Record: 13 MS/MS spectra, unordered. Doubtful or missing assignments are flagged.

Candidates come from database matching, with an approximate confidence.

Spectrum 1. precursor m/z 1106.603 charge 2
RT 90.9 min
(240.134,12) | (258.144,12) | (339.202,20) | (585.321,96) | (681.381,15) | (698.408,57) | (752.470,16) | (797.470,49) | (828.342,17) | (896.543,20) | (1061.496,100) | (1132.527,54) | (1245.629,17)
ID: [Carbamidomethyl]-LSVLDLVVALAPC[Carbamidomethyl]ADEAAISK [0.40]
Observed mass: 2211.191 Da
Peak assignments:
b2-H2O: 240.134
b2: 258.144
b3-H2O: 339.202
b5: 585.321
b6: 698.408
b7: 797.470
b8: 896.543
y10: 1061.496
y11: 1132.527
y12: 1245.629

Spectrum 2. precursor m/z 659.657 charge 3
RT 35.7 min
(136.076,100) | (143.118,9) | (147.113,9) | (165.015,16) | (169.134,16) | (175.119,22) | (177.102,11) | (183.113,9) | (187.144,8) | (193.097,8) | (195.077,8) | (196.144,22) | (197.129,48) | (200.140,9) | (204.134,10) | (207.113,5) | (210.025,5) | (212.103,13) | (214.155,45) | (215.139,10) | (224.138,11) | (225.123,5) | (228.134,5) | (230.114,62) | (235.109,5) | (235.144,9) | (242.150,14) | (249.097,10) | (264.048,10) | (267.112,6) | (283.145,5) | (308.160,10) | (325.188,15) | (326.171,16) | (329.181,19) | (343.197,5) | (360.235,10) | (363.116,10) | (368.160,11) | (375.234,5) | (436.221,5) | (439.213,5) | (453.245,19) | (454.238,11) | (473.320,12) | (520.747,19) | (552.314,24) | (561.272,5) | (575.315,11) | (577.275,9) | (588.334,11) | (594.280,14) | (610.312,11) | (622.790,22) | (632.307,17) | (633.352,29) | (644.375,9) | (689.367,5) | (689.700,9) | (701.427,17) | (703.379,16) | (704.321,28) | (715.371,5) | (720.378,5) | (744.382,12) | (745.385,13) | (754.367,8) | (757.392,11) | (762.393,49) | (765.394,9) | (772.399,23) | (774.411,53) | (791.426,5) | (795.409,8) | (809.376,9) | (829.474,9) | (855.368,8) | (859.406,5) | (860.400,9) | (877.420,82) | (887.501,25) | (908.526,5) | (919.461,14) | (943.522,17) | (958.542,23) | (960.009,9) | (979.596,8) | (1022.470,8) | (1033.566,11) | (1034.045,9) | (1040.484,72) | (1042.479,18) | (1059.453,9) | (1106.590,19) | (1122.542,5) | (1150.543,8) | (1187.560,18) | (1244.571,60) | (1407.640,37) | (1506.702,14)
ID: unidentified
Observed mass: 1975.949 Da

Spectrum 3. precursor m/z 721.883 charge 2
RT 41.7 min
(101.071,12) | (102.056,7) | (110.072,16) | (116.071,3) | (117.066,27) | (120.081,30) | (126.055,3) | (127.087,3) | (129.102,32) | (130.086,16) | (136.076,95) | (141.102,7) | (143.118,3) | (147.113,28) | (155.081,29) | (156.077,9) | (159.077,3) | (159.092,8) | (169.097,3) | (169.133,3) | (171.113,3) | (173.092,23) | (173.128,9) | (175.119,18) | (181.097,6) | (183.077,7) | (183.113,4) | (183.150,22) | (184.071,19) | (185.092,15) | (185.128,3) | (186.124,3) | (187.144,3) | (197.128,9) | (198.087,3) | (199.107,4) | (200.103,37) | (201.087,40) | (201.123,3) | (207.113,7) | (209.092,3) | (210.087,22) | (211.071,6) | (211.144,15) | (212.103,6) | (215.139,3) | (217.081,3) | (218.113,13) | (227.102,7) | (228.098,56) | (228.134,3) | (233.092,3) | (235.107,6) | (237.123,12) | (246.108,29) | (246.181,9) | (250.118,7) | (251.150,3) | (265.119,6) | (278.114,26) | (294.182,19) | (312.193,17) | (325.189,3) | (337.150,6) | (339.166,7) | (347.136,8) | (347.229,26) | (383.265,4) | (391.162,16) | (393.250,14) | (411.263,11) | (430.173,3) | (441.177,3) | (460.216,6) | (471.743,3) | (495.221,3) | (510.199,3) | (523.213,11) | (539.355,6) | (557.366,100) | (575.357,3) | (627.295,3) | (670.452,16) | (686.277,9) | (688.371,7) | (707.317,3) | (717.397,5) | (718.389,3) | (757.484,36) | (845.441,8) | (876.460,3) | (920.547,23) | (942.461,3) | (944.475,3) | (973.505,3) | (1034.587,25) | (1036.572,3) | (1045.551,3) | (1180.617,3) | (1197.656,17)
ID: [Carbamidomethyl]-STYNYSLPITVK [0.70]
Observed mass: 1441.751 Da
Peak assignments:
a1: 117.066
y1-H2O: 129.102
y1-NH3: 130.086
imm. Y: 136.076
y1: 147.113
internal SL-CO: 173.128
internal SL-H2O: 183.113
internal LP-CO: 183.150
internal IT-CO: 187.144
internal IT-H2O: 197.128
internal SL: 201.123
internal LP: 211.144
internal IT: 215.139
a2: 218.113
b2-H2O: 228.098
internal TY-CO: 237.123
b2: 246.108
y2: 246.181
internal YN-CO: 250.118
internal TY: 265.119
internal YN: 278.114
internal PIT-H2O: 294.182
internal PIT: 312.193
y3: 347.229
b3-H2O: 391.162
internal SLPI: 411.263
internal YNY: 441.177
a4: 495.221
b4: 523.213
y5-H2O: 539.355
y5: 557.366
y6: 670.452
b5: 686.277
y7: 757.484
y8: 920.547
y9: 1034.587
y10-NH3: 1180.617
y10: 1197.656

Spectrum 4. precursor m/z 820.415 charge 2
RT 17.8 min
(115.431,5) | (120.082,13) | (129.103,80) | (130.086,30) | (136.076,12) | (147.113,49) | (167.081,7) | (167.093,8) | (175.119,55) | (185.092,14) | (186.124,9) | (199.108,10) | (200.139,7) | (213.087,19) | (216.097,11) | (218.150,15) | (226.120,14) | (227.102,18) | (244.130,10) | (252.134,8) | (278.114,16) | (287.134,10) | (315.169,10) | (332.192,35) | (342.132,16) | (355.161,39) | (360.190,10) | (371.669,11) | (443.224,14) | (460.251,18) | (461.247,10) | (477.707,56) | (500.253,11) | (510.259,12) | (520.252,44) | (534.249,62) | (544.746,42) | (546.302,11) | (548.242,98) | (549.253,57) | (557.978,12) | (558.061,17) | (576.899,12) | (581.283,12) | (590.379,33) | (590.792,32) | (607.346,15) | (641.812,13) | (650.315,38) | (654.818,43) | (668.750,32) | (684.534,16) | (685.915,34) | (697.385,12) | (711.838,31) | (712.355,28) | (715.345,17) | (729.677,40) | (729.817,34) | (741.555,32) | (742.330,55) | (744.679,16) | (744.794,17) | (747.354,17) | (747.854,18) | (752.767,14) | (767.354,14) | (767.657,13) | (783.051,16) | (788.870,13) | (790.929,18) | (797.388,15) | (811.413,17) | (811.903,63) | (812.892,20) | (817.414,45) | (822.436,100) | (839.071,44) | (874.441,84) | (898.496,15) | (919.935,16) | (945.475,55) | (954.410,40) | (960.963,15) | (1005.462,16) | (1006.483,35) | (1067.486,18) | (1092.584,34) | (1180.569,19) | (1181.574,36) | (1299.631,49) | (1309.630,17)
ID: FREDH[Carbamidomethyl]PDLIQNAK [0.90]
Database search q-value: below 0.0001
Observed mass: 1638.815 Da
Peak assignments:
imm. F: 120.082
y1-H2O: 129.103
y1-NH3: 130.086
y1: 147.113
y2-H2O: 200.139
y2: 218.150
y3-NH3: 315.169
y3: 332.192
y4-NH3: 443.224
y4: 460.251
b7²⁺: 477.707
a4: 520.252
b8²⁺: 534.249
b4: 548.242
b9²⁺: 590.792
b10²⁺: 654.818
b11²⁺: 711.838
b5: 742.330
b12²⁺: 747.354
b12²⁺ isotope: 747.854
prec-H2O²⁺: 811.413
prec-NH3²⁺: 811.903
y8: 898.496
b7: 954.410
b8: 1067.486
y9: 1092.584
b9: 1180.569

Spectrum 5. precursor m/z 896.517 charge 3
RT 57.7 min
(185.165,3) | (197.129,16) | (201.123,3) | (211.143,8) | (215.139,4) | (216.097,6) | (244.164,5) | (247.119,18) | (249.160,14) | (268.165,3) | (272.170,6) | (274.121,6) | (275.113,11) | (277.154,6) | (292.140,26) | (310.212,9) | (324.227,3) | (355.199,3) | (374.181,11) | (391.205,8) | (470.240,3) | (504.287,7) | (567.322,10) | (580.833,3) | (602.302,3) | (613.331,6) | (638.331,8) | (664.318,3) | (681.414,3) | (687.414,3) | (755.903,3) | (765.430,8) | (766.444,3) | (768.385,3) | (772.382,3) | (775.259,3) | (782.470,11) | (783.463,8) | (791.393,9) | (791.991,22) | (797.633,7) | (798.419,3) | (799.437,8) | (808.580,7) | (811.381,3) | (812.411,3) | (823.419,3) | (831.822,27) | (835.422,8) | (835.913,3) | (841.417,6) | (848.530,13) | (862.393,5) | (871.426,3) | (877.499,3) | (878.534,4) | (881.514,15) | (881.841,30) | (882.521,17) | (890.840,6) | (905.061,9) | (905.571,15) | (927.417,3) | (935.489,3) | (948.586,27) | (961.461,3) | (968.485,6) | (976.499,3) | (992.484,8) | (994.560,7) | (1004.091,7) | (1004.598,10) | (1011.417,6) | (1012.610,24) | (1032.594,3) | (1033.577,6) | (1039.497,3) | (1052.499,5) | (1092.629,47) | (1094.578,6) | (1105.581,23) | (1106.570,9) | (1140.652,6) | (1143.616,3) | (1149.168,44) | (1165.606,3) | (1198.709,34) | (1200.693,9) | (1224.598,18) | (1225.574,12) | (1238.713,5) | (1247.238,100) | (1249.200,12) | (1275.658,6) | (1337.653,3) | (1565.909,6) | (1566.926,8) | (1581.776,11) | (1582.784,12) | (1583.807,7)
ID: H[Carbamidomethyl]PVLC[Carbamidomethyl]QSLLPILVQHITGPVRPR [0.70] / [Carbamidomethyl]-HPVLC[Carbamidomethyl]QSLLPILVQHITGPVRPR [0.20]
Too few site-determining ions to place the modification firmly.
Observed mass: 2686.529 Da
Peak assignments for the first candidate:
internal PV: 197.129
internal SL: 201.123
internal LP: 211.143
internal IT: 215.139
internal QS: 216.097
y2: 272.170
internal LC[Carbamidomethyl]: 274.121
b2: 292.140
internal PVL: 310.212
internal LLP: 324.227
internal TGPV: 355.199
b3: 391.205
internal PVLC[Carbamidomethyl]: 470.240
b4: 504.287
y10²⁺: 580.833
b5: 664.318
y6: 681.414
y7-NH3: 765.430
y20³⁺: 766.444
y7: 782.470
y14-NH3²⁺: 783.463
y14²⁺: 791.991
y22³⁺: 831.822
y15²⁺: 848.530
b7-NH3: 862.393
y8-NH3: 878.534
prec-NH3³⁺: 890.840
y16²⁺: 905.061
y16²⁺ isotope: 905.571
y17²⁺: 948.586
b8: 992.484
y18-NH3²⁺: 1004.091
y18-NH3²⁺ isotope: 1004.598
y18²⁺: 1012.610
y9: 1032.594
y19²⁺: 1092.629
b9: 1105.581
y20-NH3²⁺: 1140.652
y10-NH3: 1143.616
y20²⁺: 1149.168
y21²⁺: 1198.709
y22-NH3²⁺: 1238.713
y22²⁺: 1247.238
y14-NH3: 1565.909
y14-NH3 isotope: 1566.926

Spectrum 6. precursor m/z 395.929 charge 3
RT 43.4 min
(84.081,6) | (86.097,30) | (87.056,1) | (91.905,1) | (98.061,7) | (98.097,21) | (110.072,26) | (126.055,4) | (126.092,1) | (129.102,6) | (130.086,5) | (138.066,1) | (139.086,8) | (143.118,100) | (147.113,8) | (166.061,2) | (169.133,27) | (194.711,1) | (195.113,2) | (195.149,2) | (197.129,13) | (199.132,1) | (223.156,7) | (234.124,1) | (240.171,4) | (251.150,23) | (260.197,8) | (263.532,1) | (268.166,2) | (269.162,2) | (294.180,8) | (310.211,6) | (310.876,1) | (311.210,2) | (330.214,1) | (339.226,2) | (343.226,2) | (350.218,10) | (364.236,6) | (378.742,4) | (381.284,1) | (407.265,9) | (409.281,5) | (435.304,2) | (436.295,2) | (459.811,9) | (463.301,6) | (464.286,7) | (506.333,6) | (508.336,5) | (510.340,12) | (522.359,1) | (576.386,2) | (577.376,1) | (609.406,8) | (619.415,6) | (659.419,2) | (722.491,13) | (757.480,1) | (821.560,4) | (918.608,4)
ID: [Carbamidomethyl]-LPPVLVLHLK [0.90]
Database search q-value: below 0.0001
Observed mass: 1184.765 Da
Peak assignments:
imm. K-NH3: 84.081
imm. L/I: 86.097
imm. H: 110.072
y1-H2O: 129.102
y1-NH3: 130.086
a1: 143.118
y1: 147.113
internal PV-CO: 169.133
internal PP: 195.113
internal PV: 197.129
y3²⁺: 199.132
internal LH-CO: 223.156
a2: 240.171
internal LH: 251.150
y2: 260.197
b2: 268.166
internal PPV: 294.180
internal PVL: 310.211
y9³⁺: 339.226
internal VLH: 350.218
internal LHL: 364.236
internal PPVL: 407.265
internal PVLV: 409.281
a4: 436.295
y8²⁺: 459.811
internal LVLH: 463.301
b4: 464.286
internal PPVLV: 506.333
y9²⁺: 508.336
y4: 510.340
b5: 577.376
y5: 609.406
internal PPVLVL: 619.415
internal PVLVLH: 659.419
y6: 722.491
y7: 821.560
y8: 918.608

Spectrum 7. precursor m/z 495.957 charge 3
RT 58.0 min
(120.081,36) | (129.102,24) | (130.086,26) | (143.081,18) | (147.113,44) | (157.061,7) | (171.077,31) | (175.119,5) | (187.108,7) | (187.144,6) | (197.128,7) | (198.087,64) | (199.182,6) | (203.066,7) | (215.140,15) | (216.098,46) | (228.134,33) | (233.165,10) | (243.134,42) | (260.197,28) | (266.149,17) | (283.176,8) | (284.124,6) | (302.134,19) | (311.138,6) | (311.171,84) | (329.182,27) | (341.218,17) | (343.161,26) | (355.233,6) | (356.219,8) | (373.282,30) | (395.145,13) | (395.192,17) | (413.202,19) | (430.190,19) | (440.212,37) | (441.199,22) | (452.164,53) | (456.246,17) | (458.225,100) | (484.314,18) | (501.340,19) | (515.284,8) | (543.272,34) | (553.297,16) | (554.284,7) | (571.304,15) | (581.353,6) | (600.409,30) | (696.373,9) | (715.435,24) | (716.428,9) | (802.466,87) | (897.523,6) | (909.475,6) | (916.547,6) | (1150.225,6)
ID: [Carbamidomethyl]-GTIEILSDVQLIK [0.65]
Observed mass: 1484.849 Da
Peak assignments:
y1-H2O: 129.102
y1-NH3: 130.086
y1: 147.113
y3²⁺: 187.144
internal TI-H2O: 197.128
b2-H2O: 198.087
internal SD: 203.066
internal TI: 215.140
b2: 216.098
internal VQ: 228.134
internal IE: 243.134
y2: 260.197
internal SDV-H2O: 284.124
internal SDV: 302.134
b3-H2O: 311.171
b3: 329.182
internal VQL: 341.218
internal DVQ: 343.161
internal QLI: 355.233
internal IEI: 356.219
y3: 373.282
internal SDVQ: 430.190
b4-H2O: 440.212
internal DVQL: 456.246
b4: 458.225
y4-NH3: 484.314
y4: 501.340
b5-H2O: 553.297
b5: 571.304
y5: 600.409
y6: 715.435
y7: 802.466

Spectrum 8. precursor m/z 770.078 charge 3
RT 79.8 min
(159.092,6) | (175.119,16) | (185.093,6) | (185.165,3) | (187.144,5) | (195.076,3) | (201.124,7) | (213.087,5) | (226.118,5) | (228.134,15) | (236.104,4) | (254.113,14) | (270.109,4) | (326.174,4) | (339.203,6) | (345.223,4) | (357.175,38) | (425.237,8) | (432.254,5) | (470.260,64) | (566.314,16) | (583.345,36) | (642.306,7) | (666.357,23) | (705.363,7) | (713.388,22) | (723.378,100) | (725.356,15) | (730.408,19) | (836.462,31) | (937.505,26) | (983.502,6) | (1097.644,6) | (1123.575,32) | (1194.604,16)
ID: [Carbamidomethyl]-LGELLFPSSLAGETLGSFSGLR [0.75]
Observed mass: 2307.212 Da
Peak assignments:
y1: 175.119
internal PS: 185.093
internal SL: 201.124
b2: 228.134
y3: 345.223
b3: 357.175
y4: 432.254
b4: 470.260
b5: 583.345
y6: 666.357
y7-H2O: 705.363
y7: 723.378
b6: 730.408
y8: 836.462
y9: 937.505
y11: 1123.575
y12: 1194.604

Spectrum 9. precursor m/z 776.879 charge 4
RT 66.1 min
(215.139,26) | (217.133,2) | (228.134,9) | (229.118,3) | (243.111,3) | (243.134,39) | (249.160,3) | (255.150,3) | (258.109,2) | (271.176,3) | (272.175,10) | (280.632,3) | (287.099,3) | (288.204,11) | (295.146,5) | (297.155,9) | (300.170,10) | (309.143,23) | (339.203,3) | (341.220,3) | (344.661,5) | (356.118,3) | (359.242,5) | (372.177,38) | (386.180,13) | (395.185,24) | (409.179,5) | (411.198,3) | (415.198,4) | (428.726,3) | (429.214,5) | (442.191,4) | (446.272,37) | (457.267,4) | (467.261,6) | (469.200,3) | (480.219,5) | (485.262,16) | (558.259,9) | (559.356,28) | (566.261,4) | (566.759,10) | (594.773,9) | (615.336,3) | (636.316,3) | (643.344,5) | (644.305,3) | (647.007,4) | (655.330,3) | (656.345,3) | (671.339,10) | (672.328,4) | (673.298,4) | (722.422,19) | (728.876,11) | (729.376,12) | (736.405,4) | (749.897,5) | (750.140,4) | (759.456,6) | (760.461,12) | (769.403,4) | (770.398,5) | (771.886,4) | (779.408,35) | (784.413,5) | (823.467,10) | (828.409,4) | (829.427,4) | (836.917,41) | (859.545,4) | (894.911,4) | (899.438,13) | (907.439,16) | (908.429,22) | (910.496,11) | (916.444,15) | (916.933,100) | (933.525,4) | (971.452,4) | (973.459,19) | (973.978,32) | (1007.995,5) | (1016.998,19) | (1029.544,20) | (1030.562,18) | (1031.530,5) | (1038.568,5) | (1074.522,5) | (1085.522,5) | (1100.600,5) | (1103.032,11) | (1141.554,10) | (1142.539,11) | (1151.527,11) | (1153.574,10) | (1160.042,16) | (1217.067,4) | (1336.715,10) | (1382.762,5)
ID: LEELWLDGNSLC[Carbamidomethyl]DTFRDQSTYISAIR picked at isotope +2 [0.95] / LEELWLDGN[Deamidated]SLC[Carbamidomethyl]DTFRDQSTYISAIR picked at isotope +1 [0.05]
Either deamidation, or the instrument picked a heavier isotope.
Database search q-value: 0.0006
Observed mass: 3103.487 Da (M+2 peak)
Peak assignments for the first candidate:
a2: 215.139
internal LD: 229.118
b2: 243.134
y2-NH3: 271.176
internal LW-CO: 272.175
internal DGN: 287.099
y2: 288.204
internal LW: 300.170
y3: 359.242
b3: 372.177
internal WLD: 415.198
internal ELW: 429.214
y4: 446.272
a4: 457.267
b4: 485.262
internal EELW: 558.259
y5: 559.356
a5: 643.344
b5: 671.339
y6: 722.422
y12²⁺: 728.876
y12²⁺ isotope: 729.376
y13-H2O²⁺: 770.398
prec-H2O⁴⁺: 771.886
y13²⁺: 779.408
b6: 784.413
y7: 823.467
y14-NH3²⁺: 828.409
y14²⁺: 836.917
b7: 899.438
y15-NH3²⁺: 908.429
y8: 910.496
y15²⁺: 916.933
y16²⁺: 973.459
y17-H2O²⁺: 1007.995
y17²⁺: 1016.998
y9: 1038.568
y20-NH3²⁺: 1151.527
y10: 1153.574
y20²⁺: 1160.042

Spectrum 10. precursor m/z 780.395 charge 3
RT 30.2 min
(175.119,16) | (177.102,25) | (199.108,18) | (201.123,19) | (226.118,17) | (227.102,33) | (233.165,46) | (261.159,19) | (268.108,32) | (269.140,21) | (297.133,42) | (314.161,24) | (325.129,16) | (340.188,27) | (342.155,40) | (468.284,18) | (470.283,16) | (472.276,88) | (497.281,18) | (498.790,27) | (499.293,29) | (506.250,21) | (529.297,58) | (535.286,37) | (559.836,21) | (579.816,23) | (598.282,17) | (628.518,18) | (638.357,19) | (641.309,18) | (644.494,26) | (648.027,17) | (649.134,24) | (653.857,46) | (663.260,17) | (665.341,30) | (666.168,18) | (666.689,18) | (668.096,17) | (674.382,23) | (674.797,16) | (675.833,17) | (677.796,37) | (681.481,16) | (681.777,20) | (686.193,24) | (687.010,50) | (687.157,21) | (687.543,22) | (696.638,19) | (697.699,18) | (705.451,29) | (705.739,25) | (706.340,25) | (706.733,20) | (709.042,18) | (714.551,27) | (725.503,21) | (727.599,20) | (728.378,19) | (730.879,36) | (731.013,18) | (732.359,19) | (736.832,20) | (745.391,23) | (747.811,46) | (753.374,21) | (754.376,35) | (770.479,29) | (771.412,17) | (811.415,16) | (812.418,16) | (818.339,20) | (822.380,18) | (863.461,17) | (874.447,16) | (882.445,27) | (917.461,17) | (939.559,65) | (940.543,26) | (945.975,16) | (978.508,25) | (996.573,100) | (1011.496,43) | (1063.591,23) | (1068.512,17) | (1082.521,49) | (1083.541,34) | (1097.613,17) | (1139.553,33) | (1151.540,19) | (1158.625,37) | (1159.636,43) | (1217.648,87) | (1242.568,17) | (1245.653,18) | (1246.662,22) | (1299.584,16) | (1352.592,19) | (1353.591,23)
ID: FLNEHLQEAC[Carbamidomethyl]TPELK[Carbamidomethyl]PVEK [0.50] / FLNEHLQEAC[Carbamidomethyl]TPELKPVE[Carbamidomethyl]K [0.15] / FLNEHLQEAC[Carbamidomethyl]TPELKPVEK[Carbamidomethyl] [0.05]
Too few site-determining ions to place the modification firmly.
Observed mass: 2338.163 Da
Peak assignments for the first candidate:
a2: 233.165
b2: 261.159
y4: 472.276
y8²⁺: 498.790
y8²⁺ isotope: 499.293
b8²⁺: 506.250
b5: 641.309
b6: 754.376
y6: 770.479
b7: 882.445
y8: 996.573
b8: 1011.496
b9: 1082.521
y9: 1097.613
b10: 1242.568

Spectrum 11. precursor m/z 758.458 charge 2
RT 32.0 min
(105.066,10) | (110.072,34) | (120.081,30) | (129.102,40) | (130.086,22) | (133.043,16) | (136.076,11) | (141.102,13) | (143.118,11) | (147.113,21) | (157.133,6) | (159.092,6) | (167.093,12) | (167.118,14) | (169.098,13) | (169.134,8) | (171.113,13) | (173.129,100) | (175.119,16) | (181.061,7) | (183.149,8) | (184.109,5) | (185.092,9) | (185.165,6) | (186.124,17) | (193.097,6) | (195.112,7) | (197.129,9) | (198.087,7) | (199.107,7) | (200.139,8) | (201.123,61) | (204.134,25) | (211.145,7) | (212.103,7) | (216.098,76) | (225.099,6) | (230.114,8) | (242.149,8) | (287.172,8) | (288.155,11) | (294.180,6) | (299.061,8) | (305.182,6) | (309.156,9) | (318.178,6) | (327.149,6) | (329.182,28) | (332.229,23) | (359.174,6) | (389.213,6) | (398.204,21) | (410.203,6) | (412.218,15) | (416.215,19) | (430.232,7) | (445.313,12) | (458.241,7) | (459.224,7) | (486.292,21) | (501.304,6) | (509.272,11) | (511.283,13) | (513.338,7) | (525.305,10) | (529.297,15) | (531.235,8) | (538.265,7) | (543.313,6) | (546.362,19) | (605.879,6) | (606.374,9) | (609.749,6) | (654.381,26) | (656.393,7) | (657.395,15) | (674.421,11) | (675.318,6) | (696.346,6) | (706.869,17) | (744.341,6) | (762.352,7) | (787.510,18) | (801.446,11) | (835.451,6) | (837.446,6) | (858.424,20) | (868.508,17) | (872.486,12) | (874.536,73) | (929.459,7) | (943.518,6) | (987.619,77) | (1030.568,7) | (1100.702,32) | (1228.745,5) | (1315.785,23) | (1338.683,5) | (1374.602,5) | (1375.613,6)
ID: TVSQIISLQTLK[Carbamidomethyl]K [0.75]
Observed mass: 1514.901 Da
Peak assignments:
y1-H2O: 129.102
y1-NH3: 130.086
y1: 147.113
a2: 173.129
internal SQ-H2O: 198.087
b2: 201.123
internal QT-H2O: 212.103
internal SQ: 216.098
internal QT: 230.114
internal QI: 242.149
b3: 288.155
internal SQI: 329.182
y2: 332.229
b4-H2O: 398.204
b4: 416.215
internal SLQT: 430.232
y3: 445.313
a5: 501.304
b5-H2O: 511.283
b5: 529.297
y4: 546.362
y10-H2O²⁺: 605.879
y10-NH3²⁺: 606.374
y5-NH3: 657.395
y5: 674.421
y6: 787.510
y7: 874.536
y8: 987.619
y9: 1100.702
y11: 1315.785

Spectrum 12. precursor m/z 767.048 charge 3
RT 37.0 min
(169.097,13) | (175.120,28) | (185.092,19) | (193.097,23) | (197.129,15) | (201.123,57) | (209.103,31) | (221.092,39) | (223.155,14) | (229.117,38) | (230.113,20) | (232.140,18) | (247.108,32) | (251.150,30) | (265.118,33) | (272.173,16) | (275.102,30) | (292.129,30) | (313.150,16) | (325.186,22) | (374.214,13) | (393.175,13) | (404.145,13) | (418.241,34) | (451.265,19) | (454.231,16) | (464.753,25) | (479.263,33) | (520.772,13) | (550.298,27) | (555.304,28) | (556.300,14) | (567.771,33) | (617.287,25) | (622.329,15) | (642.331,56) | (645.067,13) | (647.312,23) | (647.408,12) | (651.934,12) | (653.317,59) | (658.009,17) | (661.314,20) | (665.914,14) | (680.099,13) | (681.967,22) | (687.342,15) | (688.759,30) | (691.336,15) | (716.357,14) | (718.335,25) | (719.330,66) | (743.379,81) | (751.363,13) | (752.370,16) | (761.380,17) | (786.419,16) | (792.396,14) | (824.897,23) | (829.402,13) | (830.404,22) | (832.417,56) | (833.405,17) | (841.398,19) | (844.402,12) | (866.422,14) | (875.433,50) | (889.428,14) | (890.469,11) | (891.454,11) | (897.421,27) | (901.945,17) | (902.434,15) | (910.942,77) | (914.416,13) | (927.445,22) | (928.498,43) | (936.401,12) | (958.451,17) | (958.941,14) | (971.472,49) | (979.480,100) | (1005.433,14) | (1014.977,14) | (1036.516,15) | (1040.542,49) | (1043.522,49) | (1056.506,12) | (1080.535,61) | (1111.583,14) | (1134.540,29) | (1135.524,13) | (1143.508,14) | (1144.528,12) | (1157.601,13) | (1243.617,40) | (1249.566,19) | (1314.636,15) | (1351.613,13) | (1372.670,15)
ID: DILHATFEESLDK[Carbamidomethyl]TSHSVGR [0.90]
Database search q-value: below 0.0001
Observed mass: 2298.122 Da
Peak assignments:
y1: 175.120
a2: 201.123
b2: 229.117
y2: 232.140
y6-NH3²⁺: 313.150
y4: 418.241
a4: 451.265
y8²⁺: 464.753
b4: 479.263
b5: 550.298
y5: 555.304
y11²⁺: 622.329
y6: 642.331
y17³⁺: 653.317
y7: 743.379
y13²⁺: 751.363
prec-NH3³⁺: 761.380
y14²⁺: 824.897
b14²⁺: 829.402
y15-H2O²⁺: 866.422
y15²⁺: 875.433
y16-H2O²⁺: 901.945
y16-NH3²⁺: 902.434
y16²⁺: 910.942
b8: 927.445
y8: 928.498
y17²⁺: 979.480
y9: 1043.522
b9: 1056.506
y11: 1243.617
y12: 1372.670

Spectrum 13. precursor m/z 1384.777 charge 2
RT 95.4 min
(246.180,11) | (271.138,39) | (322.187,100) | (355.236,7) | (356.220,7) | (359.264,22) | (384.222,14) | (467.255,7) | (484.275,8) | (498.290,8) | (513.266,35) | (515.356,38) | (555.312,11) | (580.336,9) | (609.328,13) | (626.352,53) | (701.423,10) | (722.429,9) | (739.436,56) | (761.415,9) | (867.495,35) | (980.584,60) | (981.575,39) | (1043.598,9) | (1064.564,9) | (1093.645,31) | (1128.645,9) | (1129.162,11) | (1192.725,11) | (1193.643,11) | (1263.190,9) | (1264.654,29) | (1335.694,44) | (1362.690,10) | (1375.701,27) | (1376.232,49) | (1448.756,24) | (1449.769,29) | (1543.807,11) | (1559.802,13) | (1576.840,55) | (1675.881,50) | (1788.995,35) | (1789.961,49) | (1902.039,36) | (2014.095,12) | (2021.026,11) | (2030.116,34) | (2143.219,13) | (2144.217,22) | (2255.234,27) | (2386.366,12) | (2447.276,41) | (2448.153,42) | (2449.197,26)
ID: AAQIELLQLLVQIAAENNLGEGVIVK with a sodium ion in place of a proton (+21.982 Da); the site is not settled [0.90]
Observed mass: 2767.539 Da
Peak assignments:
y2: 246.180
b3: 271.138
internal LLQ: 355.236
internal IEL: 356.220
y3: 359.264
b4: 384.222
internal QIEL: 484.275
b5: 513.266
y5: 515.356
b6-NH3: 609.328
b6: 626.352
y7: 701.423
b7: 739.436
b8: 867.495
b9: 980.584
b10: 1093.645
y21²⁺: 1128.645
b11: 1192.725
y12: 1264.654
y13: 1335.694
y14: 1448.756
y14 isotope: 1449.769
y15-NH3: 1559.802
y15: 1576.840
y16: 1675.881
y17: 1788.995
y18: 1902.039
y19: 2030.116
y20: 2143.219
y20 isotope: 2144.217

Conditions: The biological source of the sample is Homo sapiens. Experimental condition: strain: HEK293T; material: cells; treatment: paclitaxel (mitotic arrest); time: mitosis; medium: DMEM with 10% fetal bovine serum; extract: anti-FLAG immunoprecipitation, in-gel digest. Protease used: trypsin. Acquisition: HCD on Q Exactive HF.